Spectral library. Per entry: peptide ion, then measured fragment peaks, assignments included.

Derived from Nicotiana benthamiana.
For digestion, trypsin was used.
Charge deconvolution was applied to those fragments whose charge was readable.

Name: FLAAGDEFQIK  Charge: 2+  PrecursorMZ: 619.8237
101.071 | 2 immonium Q; 102.055 | 1 immonium E; 110.071 | 2; 115.087 | 4 internal AA-CO
120.081 | 59 immonium F; 128.107 | 2; 129.102 | 5 y1-H2O+; 130.086 | 2 y1-NH3+
136.075 | 5; 143.081 | 4 internal AA; 147.113 | 5 y1+; 157.133 | 3 internal LA-CO
158.093 | 2; 159.113 | 3; 168.076 | 4; 169.061 | 2
169.097 | 2; 175.119 | 4; 185.128 | 4 internal LA; 185.165 | 1
186.087 | 12; 193.097 | 1; 200.103 | 1 internal AAG; 230.095 | 1
233.165 | 83 a2+; 239.150 | 1; 240.134 | 2; 244.093 | 1 internal AGD
244.165 | 1; 245.076 | 1 internal DE; 257.161 | 1; 258.091 | 4
260.197 | 3 y2+; 261.160 | 51 b2+; 267.144 | 5; 268.129 | 7
285.155 | 17; 301.187 | 1; 315.130 | 2 internal AAGD; 332.197 | 19 b3+
357.158 | 1; 370.245 | 2 y3-H2O+; 375.239 | 2 a4+; 387.168 | 1
388.255 | 4 y3+; 389.160 | 1; 403.234 | 1 b4+; 444.176 | 1
449.167 | 1 internal GDEF; 450.246 | 1; 454.230 | 1 y8++; 520.203 | 1 internal DEFQ
535.325 | 6 y4+; 551.282 | 2; 577.224 | 2; 591.241 | 2
597.313 | 6; 601.334 | 1; 646.357 | 1 y5-H2O+; 648.264 | 2
664.367 | 10 y5+; 696.383 | 6; 713.305 | 1; 719.297 | 5
761.347 | 2; 779.392 | 5 y6+; 787.414 | 1; 808.378 | 1
832.380 | 4; 836.413 | 42 y7+; 856.412 | 7; 874.444 | 1
907.450 | 38 y8+; 936.443 | 1; 948.469 | 1; 953.465 | 79
961.463 | 2 y9-NH3+; 978.487 | 100 y9+; 1091.573 | 6 y10+; 1110.561 | 1
1219.604 | 11; 1668.832 | 5
Chance of being right: 0.99

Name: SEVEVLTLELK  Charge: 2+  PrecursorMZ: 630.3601
101.071 | 17; 102.055 | 16 immonium E; 110.071 | 28; 120.081 | 69
126.055 | 5; 129.102 | 41 y1-H2O+; 130.086 | 14 y1-NH3+; 136.076 | 76
143.118 | 10; 147.113 | 32 y1+; 148.060 | 5; 154.050 | 5
157.134 | 6; 159.091 | 10; 171.076 | 11; 171.113 | 5
171.149 | 10; 173.128 | 11; 175.119 | 20; 183.113 | 6
183.149 | 8; 185.128 | 7; 185.165 | 13; 187.144 | 15
189.087 | 47 a2+; 191.118 | 8; 197.129 | 9; 199.144 | 7
199.180 | 14; 200.103 | 6; 201.123 | 28; 210.025 | 7
211.144 | 6; 213.160 | 6; 215.139 | 18; 217.082 | 100 b2+
219.113 | 11; 223.155 | 8; 225.123 | 5; 226.155 | 6
227.103 | 5; 227.175 | 7; 229.118 | 32; 233.165 | 6
242.150 | 7; 242.186 | 5 y2-H2O+; 243.134 | 11; 244.165 | 7
249.160 | 62; 251.150 | 13; 254.150 | 7; 260.197 | 22 y2+
277.155 | 22; 284.140 | 6; 288.203 | 6; 298.138 | 6 b3-H2O+
316.150 | 21 b3+; 328.188 | 8 internal VEV; 368.161 | 5; 371.228 | 8 y3-H2O+
388.256 | 5; 389.149 | 11; 389.240 | 9 y3+; 397.224 | 4
427.183 | 5 b4-H2O+; 445.193 | 19 b4+; 457.265 | 7 internal LTLE; 471.239 | 5
502.324 | 8 y4+; 543.257 | 14; 543.330 | 49; 602.336 | 14
603.371 | 30 y5+; 612.320 | 5; 656.414 | 9; 685.370 | 7
698.421 | 21; 716.456 | 53 y6+; 722.379 | 6; 764.421 | 6
770.385 | 5; 784.472 | 15; 796.377 | 5; 798.446 | 6
815.524 | 60 y7+; 845.493 | 5; 846.494 | 9; 895.515 | 5
912.527 | 12; 926.557 | 8 y8-H2O+; 932.516 | 5; 944.566 | 75 y8+
966.539 | 5; 983.568 | 62; 1008.657 | 17; 1031.564 | 10
1043.635 | 53 y9+; 1121.745 | 4; 1156.609 | 7; 1259.662 | 23
Chance of being right: 0.99

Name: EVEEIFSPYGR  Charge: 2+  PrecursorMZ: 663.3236
101.071 | 2; 102.055 | 14 a1+; 110.071 | 2; 120.081 | 14 immonium F
129.102 | 6; 130.050 | 1; 130.086 | 2; 136.076 | 11 immonium Y
143.118 | 2; 147.113 | 3; 155.082 | 1; 159.091 | 4
169.134 | 2; 170.060 | 2; 171.113 | 2; 173.092 | 1
173.128 | 4; 175.119 | 6 y1+; 183.113 | 13; 185.128 | 1
185.165 | 1; 187.071 | 1; 197.128 | 3; 200.139 | 2
201.123 | 36 a2+; 208.108 | 1; 211.108 | 12 b2-H2O+; 211.144 | 1
213.087 | 1; 215.139 | 2 internal EI-CO; 217.082 | 1; 226.155 | 2
227.175 | 1; 229.118 | 15 b2+; 231.098 | 2 internal EE-CO; 232.140 | 3 y2+
233.165 | 1; 235.108 | 1 internal FS; 241.082 | 8 internal EE-H2O; 243.134 | 2 internal EI
244.166 | 1; 249.123 | 5; 254.149 | 4; 259.092 | 29 internal EE
277.118 | 3; 294.181 | 2; 312.155 | 3; 326.171 | 3
340.150 | 16 b3-H2O+; 354.166 | 4 internal EEI-H2O; 358.161 | 9 b3+; 369.177 | 1
372.176 | 3 internal EEI; 386.156 | 1; 395.204 | 1 y3+; 440.280 | 6
441.198 | 1; 446.262 | 2; 451.183 | 2; 469.193 | 16 b4-H2O+
471.247 | 1 internal VEEI; 473.283 | 1; 475.228 | 3 y4-NH3+; 487.203 | 14 b4+
492.256 | 32 y4+; 501.225 | 1; 504.319 | 4; 554.281 | 2
562.266 | 1 y5-NH3+; 572.293 | 2 a5+; 579.288 | 47 y5+; 582.277 | 4 b5-H2O+
600.288 | 2 b5+; 603.384 | 3; 620.351 | 3; 635.341 | 1
645.308 | 1; 654.838 | 2; 680.397 | 1; 706.415 | 1
708.346 | 2 y6-H2O+; 720.424 | 2; 726.356 | 100 y6+; 839.440 | 36 y7+
861.446 | 1; 880.554 | 18; 936.492 | 2; 950.476 | 3 y8-H2O+
968.482 | 31 y8+; 970.473 | 1; 979.524 | 8; 1049.512 | 5
1079.510 | 5 y9-H2O+; 1093.549 | 1; 1097.524 | 39 y9+; 1099.555 | 3
1190.599 | 3; 1306.650 | 13; 1324.744 | 30; 1705.807 | 2
Chance of being right: 0.99

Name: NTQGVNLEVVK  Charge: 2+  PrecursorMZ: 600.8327
101.071 | 42 immonium Q; 102.055 | 10 immonium E; 110.071 | 53; 112.112 | 6
120.081 | 23; 129.066 | 9; 129.102 | 37 y1-H2O+; 130.086 | 16 y1-NH3+
136.076 | 45; 138.066 | 6; 143.081 | 11; 143.118 | 10
147.113 | 49 y1+; 157.133 | 13; 169.134 | 9; 171.076 | 16
171.113 | 8; 173.128 | 13; 175.119 | 28; 183.149 | 21
185.128 | 13; 188.103 | 35 a2+; 197.128 | 9; 198.087 | 11 b2-H2O+
199.180 | 17; 201.123 | 9; 211.143 | 13; 212.103 | 7
215.139 | 46; 216.098 | 25 b2+; 217.082 | 7; 223.155 | 62
228.134 | 6; 230.114 | 7; 233.165 | 12; 235.144 | 18
242.150 | 10; 243.134 | 61; 244.165 | 8; 246.156 | 11
246.181 | 14 y2+; 249.160 | 10; 251.150 | 41; 257.113 | 12
285.108 | 10; 286.137 | 10; 305.098 | 7; 317.219 | 8
326.147 | 9 b3-H2O+; 329.160 | 8; 345.249 | 8 y3+; 355.172 | 6
368.145 | 6; 386.156 | 6; 416.286 | 20; 469.725 | 8
474.293 | 10 y4+; 501.279 | 13; 504.318 | 7; 513.268 | 7
531.287 | 11; 587.378 | 7 y5+; 591.829 | 15 p-H2O++; 612.336 | 9
614.361 | 10; 618.320 | 52; 628.366 | 20; 631.367 | 20
696.283 | 9; 698.310 | 10; 701.420 | 33 y6+; 715.409 | 16
731.404 | 97; 755.331 | 19; 775.395 | 8; 784.365 | 8
800.488 | 10 y7+; 844.373 | 13; 857.509 | 100 y8+; 860.445 | 44
874.408 | 10; 878.457 | 12; 914.483 | 11; 915.522 | 16
934.412 | 6; 938.410 | 10; 939.441 | 63; 949.499 | 87
957.494 | 11; 967.555 | 24 y9-H2O+; 968.540 | 30 y9-NH3+; 973.432 | 8
985.566 | 38 y9+; 991.466 | 25; 1015.586 | 11; 1052.572 | 14
1062.583 | 18; 1096.601 | 12; 1137.627 | 8; 1183.640 | 13
Chance of being right: 0.99

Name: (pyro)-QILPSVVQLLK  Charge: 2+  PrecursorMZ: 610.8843
101.071 | 1 immonium Q; 102.055 | 2; 109.064 | 2; 111.081 | 1
113.060 | 2; 115.075 | 2; 120.081 | 10; 121.101 | 1
123.080 | 5; 129.102 | 4 y1-H2O+; 130.086 | 2 y1-NH3+; 136.076 | 6
139.075 | 1; 147.113 | 8 y1+; 157.097 | 3 internal PS-CO; 157.133 | 1
167.082 | 2 internal PS-H2O; 169.086 | 2; 173.092 | 1; 175.119 | 2
179.106 | 1; 183.149 | 1 internal LP-CO; 185.092 | 5 internal PS; 197.128 | 3 a2+
199.181 | 1 internal IL-CO; 201.123 | 1; 211.144 | 2 internal LP; 227.175 | 1 internal IL
228.134 | 1 internal VQ; 233.165 | 1; 260.197 | 3 y2+; 266.149 | 2 internal PSV-H2O
284.160 | 2 internal PSV; 298.173 | 1 internal LPS; 338.206 | 2 b3+; 341.218 | 1 internal VQL
355.068 | 6; 355.234 | 2 internal QLL; 369.189 | 1; 373.280 | 2 y3+
376.222 | 1; 383.229 | 2 internal PSVV; 465.228 | 5; 493.260 | 2
498.827 | 1 y9++; 501.338 | 2 y4+; 504.281 | 1 b5-H2O+; 511.287 | 2 internal PSVVQ
537.250 | 5; 600.408 | 10 y5+; 603.349 | 1 b6-H2O+; 624.371 | 5 internal PSVVQL
699.476 | 8 y6+; 737.456 | 2; 786.507 | 19 y7+; 796.494 | 1
813.430 | 1; 865.551 | 1 y8-H2O+; 883.560 | 100 y8+
Chance of being right: 0.99

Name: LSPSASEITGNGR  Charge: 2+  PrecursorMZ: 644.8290
120.081 | 2; 123.081 | 1; 129.102 | 6; 133.061 | 10
136.076 | 2; 147.113 | 2; 157.097 | 7; 157.134 | 1
159.076 | 3; 165.069 | 1; 167.082 | 3; 171.113 | 1
173.092 | 1; 173.128 | 8 a2+; 175.119 | 5 y1+; 185.092 | 12
185.128 | 2; 185.165 | 1; 187.144 | 3; 188.139 | 3
197.128 | 5; 199.144 | 12; 199.180 | 2; 201.123 | 6 b2+
215.139 | 14; 227.139 | 14; 227.176 | 2; 228.133 | 1
229.118 | 2; 238.118 | 5 internal PSA-H2O; 242.150 | 11; 243.134 | 1
246.145 | 26; 254.150 | 27 internal ITG-H2O; 256.129 | 4 internal PSA; 269.124 | 4
271.176 | 4; 272.160 | 12 internal ITG; 287.135 | 11; 298.176 | 5 b3+
299.171 | 8; 325.186 | 5; 347.192 | 10; 354.213 | 7
355.196 | 8; 367.233 | 11; 372.224 | 21; 382.208 | 54
385.244 | 8; 386.203 | 17 internal ITGN; 400.219 | 45; 403.205 | 8 y4+
404.213 | 20; 412.255 | 3; 438.271 | 3; 441.282 | 2
450.270 | 11; 467.297 | 20; 468.280 | 11; 472.203 | 4 internal PSASE
477.282 | 5; 485.308 | 24; 495.292 | 100; 499.288 | 11
500.272 | 2; 504.252 | 14 y5+; 513.302 | 25; 517.297 | 31
579.282 | 1 y12-H2O++; 582.323 | 1; 585.287 | 2 internal PSASEI; 592.307 | 1
609.336 | 7; 610.318 | 5; 617.336 | 12 y6+; 627.345 | 26
628.330 | 3; 634.290 | 5; 635.825 | 2 p-H2O++; 687.379 | 3
746.378 | 10 y7+; 763.329 | 2; 786.446 | 1; 818.395 | 1
820.351 | 10; 833.411 | 26 y8+; 866.919 | 1; 885.505 | 1
904.447 | 21 y9+; 949.397 | 10; 973.473 | 2 y10-H2O+; 991.478 | 20 y10+
1001.472 | 2; 1013.571 | 3; 1048.535 | 1; 1062.481 | 9
1070.520 | 8 y11-H2O+; 1088.532 | 100 y11+; 1175.566 | 6 y12+; 1259.731 | 2
Chance of being right: 0.99